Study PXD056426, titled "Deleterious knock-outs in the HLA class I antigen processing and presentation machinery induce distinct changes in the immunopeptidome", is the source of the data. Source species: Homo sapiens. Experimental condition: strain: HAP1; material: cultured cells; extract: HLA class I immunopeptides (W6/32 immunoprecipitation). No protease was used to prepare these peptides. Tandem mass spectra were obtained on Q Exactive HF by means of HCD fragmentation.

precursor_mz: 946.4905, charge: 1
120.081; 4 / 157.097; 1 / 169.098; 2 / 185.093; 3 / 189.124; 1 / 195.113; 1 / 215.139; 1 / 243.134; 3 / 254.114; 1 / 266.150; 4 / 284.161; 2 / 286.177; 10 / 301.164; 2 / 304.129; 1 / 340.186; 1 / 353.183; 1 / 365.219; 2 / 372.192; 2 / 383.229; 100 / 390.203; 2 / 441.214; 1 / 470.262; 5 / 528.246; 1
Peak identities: {"y2+ +AV": 189.124, "y3+ +P": 286.177, "y4+ +P": 383.229, "y5+ +S": 470.262, "b2+ +EL": 243.134, "b3+ +F": 390.203, "y4-H2O+": 365.219, "a2+": 215.139, "internal SP-CO": 157.097, "internal PA": 169.098, "internal SP": 185.093, "internal PP": 195.113, "internal PPA": 266.150, "internal SPPA": 353.183, "imm(F)": 120.081}
Candidate: ELFSSPPAV (confidence 0.99)
Modifications: none | Stretches of unproven order: E1-L2, A8-V9